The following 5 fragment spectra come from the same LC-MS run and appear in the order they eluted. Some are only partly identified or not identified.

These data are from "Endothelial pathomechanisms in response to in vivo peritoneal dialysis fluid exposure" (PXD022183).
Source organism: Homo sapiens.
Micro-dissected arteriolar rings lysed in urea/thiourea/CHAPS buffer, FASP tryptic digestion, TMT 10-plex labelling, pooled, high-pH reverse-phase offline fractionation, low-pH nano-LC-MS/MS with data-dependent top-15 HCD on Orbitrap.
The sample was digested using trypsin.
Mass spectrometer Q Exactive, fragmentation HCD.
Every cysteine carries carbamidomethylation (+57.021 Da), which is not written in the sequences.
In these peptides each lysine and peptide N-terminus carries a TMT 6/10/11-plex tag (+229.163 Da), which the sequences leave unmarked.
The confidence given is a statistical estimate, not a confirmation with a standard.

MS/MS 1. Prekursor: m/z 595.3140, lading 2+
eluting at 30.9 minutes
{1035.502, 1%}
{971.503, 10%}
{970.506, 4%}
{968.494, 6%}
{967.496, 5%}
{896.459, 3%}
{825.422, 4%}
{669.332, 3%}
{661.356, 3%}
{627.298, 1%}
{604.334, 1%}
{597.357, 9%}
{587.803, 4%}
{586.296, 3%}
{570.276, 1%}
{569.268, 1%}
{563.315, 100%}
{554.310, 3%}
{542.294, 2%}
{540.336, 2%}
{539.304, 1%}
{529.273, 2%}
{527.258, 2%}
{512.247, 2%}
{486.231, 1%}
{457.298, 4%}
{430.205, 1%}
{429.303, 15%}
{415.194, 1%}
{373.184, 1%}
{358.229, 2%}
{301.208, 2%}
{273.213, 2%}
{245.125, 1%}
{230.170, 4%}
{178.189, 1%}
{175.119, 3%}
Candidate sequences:
  AGVM[+15.9949]GPP[+15.9949]GSR [70%]
Neutral mass: 1188.613 Da
Annotation: 175.119 -> y(1), 529.273 -> y(5), 586.296 -> y(6), 301.208 -> b(1), 358.229 -> b(2), 457.298 -> b(3), 604.334 -> b(4), 661.356 -> b(5), 245.125 -> y(2)-NH3, 415.194 -> y(4)-NH3, 512.247 -> y(5)-NH3, 569.268 -> y(6)-NH3, 669.332 -> y(7)-CH4SO, 825.422 -> y(9)-CH4SO, 540.336 -> b(4)-CH4SO, 597.357 -> b(5)-CH4SO, 273.213 -> a(1), 429.303 -> a(3), 563.315 -> precursor-CH4SO 2+, 230.170 -> intact tag

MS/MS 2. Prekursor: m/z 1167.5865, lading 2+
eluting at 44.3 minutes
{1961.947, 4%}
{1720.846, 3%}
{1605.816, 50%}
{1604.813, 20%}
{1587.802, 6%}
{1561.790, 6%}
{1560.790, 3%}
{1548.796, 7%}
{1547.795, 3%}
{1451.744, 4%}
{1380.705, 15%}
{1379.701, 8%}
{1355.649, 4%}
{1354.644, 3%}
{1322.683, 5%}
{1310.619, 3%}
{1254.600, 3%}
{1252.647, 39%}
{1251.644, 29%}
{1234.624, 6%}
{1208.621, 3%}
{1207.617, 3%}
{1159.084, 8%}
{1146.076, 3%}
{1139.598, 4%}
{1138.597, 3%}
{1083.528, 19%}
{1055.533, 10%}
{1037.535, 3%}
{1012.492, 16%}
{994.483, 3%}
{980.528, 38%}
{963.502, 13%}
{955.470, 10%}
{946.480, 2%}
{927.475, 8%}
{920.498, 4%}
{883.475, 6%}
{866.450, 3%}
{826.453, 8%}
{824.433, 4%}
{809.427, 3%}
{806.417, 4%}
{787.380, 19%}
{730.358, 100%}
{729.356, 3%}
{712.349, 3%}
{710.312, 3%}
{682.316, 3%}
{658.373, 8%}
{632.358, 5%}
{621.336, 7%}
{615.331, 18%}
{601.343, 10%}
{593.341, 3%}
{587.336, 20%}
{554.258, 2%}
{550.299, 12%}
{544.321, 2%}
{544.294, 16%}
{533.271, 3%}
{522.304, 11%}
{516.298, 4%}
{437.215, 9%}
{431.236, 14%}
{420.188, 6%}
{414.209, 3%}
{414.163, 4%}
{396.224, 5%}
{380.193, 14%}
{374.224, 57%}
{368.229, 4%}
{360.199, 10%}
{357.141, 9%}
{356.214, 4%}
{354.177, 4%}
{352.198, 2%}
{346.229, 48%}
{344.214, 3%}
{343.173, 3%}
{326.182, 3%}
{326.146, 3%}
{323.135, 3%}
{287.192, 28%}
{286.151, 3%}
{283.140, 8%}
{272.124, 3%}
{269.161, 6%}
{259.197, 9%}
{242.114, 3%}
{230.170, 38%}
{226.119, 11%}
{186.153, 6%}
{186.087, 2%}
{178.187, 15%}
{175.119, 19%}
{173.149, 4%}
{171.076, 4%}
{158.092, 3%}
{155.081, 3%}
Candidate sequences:
  GSP[+15.9949]GADGPAGAP[+15.9949]GTPGPQGIAGQR [75%]
Neutral mass: 2333.158 Da
Annotation: 175.119 -> y(1), 360.199 -> y(3), 431.236 -> y(4), 544.321 -> y(5), 601.343 -> y(6), 826.453 -> y(8), 883.475 -> y(9), 980.528 -> y(10), 1138.597 -> y(12), 1251.644 -> y(13), 1322.683 -> y(14), 1379.701 -> y(15), 1547.795 -> y(17), 1604.813 -> y(18), 287.192 -> b(1), 374.224 -> b(2), 544.294 -> b(4), 615.331 -> b(5), 730.358 -> b(6), 787.380 -> b(7), 955.470 -> b(9), 1012.492 -> b(10), 1083.528 -> b(11), 1354.644 -> b(14), 158.092 -> y(1)-NH3, 286.151 -> y(2)-NH3, 343.173 -> y(3)-NH3, 414.209 -> y(4)-NH3, 809.427 -> y(8)-NH3, 866.450 -> y(9)-NH3, 963.502 -> y(10)-NH3, 1234.624 -> y(13)-NH3, 1587.802 -> y(18)-NH3, 356.214 -> b(2)-H2O, 712.349 -> b(6)-H2O, 994.483 -> b(10)-H2O, 259.197 -> a(1), 346.229 -> a(2), 516.298 -> a(4), 587.336 -> a(5), 927.475 -> a(9), 1055.533 -> a(11), 1159.084 -> precursor-NH3 2+, 155.081 -> internal GP, 171.076 -> internal P[+15.9949]G, 186.087 -> internal QG, 226.119 -> internal PQ, 242.114 -> internal P[+15.9949]GA, 272.124 -> internal P[+15.9949]GT, 283.140 -> internal GPQ, 357.141 -> internal P[+15.9949]GAD, 380.193 -> internal PGPQ, 396.224 -> internal PQGI, 414.163 -> internal P[+15.9949]GADG, 437.215 -> internal PGPQG, 550.299 -> internal PGPQGI, 230.170 -> intact tag, 1252.647 -> y(13) iso1, 1355.649 -> b(14) iso1

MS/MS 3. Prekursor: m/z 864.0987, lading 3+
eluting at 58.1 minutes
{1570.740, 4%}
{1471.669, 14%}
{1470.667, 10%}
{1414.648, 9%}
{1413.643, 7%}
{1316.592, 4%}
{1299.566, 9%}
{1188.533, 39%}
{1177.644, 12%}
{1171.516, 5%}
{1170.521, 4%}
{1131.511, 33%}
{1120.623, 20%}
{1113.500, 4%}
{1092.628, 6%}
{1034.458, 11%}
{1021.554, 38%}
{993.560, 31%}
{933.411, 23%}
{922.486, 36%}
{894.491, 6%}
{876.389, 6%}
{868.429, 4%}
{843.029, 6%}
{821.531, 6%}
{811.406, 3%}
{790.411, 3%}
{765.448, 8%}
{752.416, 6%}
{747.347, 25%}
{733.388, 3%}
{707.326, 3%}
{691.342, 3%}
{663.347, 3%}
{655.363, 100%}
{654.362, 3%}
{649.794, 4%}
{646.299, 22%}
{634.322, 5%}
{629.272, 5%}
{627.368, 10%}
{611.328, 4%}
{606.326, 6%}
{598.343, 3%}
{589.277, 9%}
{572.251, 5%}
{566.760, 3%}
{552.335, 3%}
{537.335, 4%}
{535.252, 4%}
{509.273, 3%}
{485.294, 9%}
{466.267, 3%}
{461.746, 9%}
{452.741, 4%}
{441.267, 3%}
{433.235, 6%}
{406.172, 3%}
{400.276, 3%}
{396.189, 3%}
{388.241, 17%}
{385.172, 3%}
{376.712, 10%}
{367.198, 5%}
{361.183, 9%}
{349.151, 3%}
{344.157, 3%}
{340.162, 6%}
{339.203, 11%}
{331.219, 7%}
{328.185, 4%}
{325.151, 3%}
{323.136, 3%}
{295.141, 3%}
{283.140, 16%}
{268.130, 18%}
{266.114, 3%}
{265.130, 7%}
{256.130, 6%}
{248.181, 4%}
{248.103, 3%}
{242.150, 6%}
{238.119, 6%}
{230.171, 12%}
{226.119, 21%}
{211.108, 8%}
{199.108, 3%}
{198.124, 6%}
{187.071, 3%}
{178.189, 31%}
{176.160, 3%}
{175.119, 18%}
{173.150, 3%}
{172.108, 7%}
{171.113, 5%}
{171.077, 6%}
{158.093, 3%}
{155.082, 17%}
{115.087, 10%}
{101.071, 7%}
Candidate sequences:
  TGPP[+15.9949]GPP[+15.9949]GVVGPQGPTGETGPMGER [75%]
Neutral mass: 2589.274 Da
Annotation: 175.119 -> y(1), 361.183 -> y(3), 589.277 -> y(5), 295.141 -> y(5) 2+, 646.299 -> y(6), 747.347 -> y(7), 876.389 -> y(8), 933.411 -> y(9), 1034.458 -> y(10), 1131.511 -> y(11), 1188.533 -> y(12), 1316.592 -> y(13), 1413.643 -> y(14), 707.326 -> y(14) 2+, 1470.667 -> y(15), 331.219 -> b(1), 388.241 -> b(2), 485.294 -> b(3), 598.343 -> b(4), 655.363 -> b(5), 752.416 -> b(6), 922.486 -> b(8), 1021.554 -> b(9), 1120.623 -> b(10), 1177.644 -> b(11), 158.093 -> y(1)-NH3, 344.157 -> y(3)-NH3, 572.251 -> y(5)-NH3, 629.272 -> y(6)-NH3, 1113.500 -> y(11)-H2O, 1170.521 -> y(12)-H2O, 1171.516 -> y(12)-NH3, 1299.566 -> y(13)-NH3, 649.794 -> y(13)-H2O 2+, 627.368 -> a(5), 894.491 -> a(8), 993.560 -> a(9), 1092.628 -> a(10), 155.082 -> internal GP, 171.077 -> internal P[+15.9949]G, 171.113 -> internal PT-CO, 187.071 -> internal GE, 198.124 -> internal PQ-CO, 199.108 -> internal PT, 211.108 -> internal PP[+15.9949], 226.119 -> internal PQ, 238.119 -> internal GPT-H2O, 256.130 -> internal GPT, 268.130 -> internal GPP[+15.9949], 283.140 -> internal GPQ, 325.151 -> internal GPP[+15.9949]G, 340.162 -> internal GPQG, 367.198 -> internal PP[+15.9949]GV, 385.172 -> internal PTGE, 466.267 -> internal PP[+15.9949]GVV, 535.252 -> internal PP[+15.9949]GPP[+15.9949]G, 101.071 -> Imm-Q, 230.171 -> intact tag, 1414.648 -> y(14) iso1, 1471.669 -> y(15) iso1

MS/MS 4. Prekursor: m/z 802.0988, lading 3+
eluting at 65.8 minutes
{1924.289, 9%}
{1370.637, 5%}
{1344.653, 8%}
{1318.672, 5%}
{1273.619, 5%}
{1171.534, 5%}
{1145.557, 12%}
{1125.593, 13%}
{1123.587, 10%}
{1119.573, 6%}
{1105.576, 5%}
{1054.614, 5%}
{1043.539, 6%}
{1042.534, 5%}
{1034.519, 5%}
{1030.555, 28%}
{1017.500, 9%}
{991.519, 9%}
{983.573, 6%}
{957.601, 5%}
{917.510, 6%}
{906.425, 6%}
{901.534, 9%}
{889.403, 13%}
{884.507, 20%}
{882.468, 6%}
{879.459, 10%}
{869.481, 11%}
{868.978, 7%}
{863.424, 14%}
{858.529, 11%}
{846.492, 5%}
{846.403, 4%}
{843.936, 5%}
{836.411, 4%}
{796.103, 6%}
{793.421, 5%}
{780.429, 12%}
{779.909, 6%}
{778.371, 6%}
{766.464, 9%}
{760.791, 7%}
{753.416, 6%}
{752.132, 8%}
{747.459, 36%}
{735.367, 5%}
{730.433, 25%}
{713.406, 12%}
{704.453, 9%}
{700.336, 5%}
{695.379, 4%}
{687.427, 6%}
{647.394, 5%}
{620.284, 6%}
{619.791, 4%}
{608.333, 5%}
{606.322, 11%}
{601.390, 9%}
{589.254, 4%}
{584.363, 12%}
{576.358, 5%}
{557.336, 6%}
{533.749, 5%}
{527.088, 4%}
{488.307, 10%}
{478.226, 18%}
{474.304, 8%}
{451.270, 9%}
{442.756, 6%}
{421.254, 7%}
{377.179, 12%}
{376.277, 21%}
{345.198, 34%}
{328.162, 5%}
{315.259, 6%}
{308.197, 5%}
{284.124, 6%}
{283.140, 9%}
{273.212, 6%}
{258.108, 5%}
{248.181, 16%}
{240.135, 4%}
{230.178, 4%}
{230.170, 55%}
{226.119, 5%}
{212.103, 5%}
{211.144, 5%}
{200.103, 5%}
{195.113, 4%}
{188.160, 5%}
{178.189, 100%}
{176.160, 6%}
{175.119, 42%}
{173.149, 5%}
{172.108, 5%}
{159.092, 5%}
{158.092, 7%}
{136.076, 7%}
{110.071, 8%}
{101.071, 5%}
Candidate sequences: no confident match
Neutral mass: 2403.275 Da

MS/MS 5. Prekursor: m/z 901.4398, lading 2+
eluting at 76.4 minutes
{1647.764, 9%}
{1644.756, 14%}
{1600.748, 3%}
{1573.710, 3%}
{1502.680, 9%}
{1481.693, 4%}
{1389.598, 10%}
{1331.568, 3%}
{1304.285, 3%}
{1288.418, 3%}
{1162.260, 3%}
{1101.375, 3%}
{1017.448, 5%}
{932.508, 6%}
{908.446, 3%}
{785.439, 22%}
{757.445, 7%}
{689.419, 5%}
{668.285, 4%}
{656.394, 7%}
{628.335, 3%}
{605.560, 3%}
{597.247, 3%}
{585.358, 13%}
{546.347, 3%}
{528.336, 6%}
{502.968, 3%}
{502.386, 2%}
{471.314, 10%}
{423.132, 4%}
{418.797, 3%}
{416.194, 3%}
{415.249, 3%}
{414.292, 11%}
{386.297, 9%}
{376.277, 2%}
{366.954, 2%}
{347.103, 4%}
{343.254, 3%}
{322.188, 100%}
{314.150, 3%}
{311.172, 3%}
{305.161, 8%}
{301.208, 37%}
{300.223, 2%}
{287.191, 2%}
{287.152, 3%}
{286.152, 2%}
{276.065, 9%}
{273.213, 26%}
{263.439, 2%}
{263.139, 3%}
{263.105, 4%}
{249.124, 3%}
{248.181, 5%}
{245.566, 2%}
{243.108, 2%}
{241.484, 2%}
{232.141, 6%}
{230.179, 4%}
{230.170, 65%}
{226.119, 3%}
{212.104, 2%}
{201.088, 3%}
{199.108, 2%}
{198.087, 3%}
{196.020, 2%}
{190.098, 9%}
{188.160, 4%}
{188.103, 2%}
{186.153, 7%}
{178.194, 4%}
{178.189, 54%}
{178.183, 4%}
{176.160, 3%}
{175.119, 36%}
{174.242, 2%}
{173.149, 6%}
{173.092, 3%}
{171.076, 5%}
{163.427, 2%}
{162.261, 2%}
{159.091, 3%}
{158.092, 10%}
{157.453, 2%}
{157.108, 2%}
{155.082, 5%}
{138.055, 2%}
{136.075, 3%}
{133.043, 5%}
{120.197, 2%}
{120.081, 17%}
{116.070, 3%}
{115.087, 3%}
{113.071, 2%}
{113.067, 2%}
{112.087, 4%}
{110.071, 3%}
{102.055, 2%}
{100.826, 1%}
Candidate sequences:
  ALGGGAEFTTACDFR [99%]
Error: -1.0 ppm; Organism: Homo sapiens; Neutral mass: 1800.865 Da; Specificity: one end was not made by the enzyme; Residues whose order the peaks leave open: C12-D13
Annotation: 175.119 -> y(1), 322.188 -> y(2), 597.247 -> y(4), 668.285 -> y(5), 1017.448 -> y(8), 1331.568 -> y(12), 301.208 -> b(1), 414.292 -> b(2), 471.314 -> b(3), 528.336 -> b(4), 585.358 -> b(5), 656.394 -> b(6), 785.439 -> b(7), 932.508 -> b(8), 157.108 -> y(1)-H2O, 158.092 -> y(1)-NH3, 305.161 -> y(2)-NH3, 273.213 -> a(1), 386.297 -> a(2), 757.445 -> a(7), 155.082 -> internal TA-H2O, 173.092 -> internal TA, 201.088 -> internal AE, 243.108 -> internal GGGA, 249.124 -> internal FT, 263.105 -> internal DF, 276.065 -> internal CD, 347.103 -> internal ACD, 423.132 -> internal CDF, 102.055 -> Imm-E, 112.087 -> Imm-R-NH3, 120.081 -> Imm-F, 133.043 -> Imm-C(cam), 230.170 -> intact tag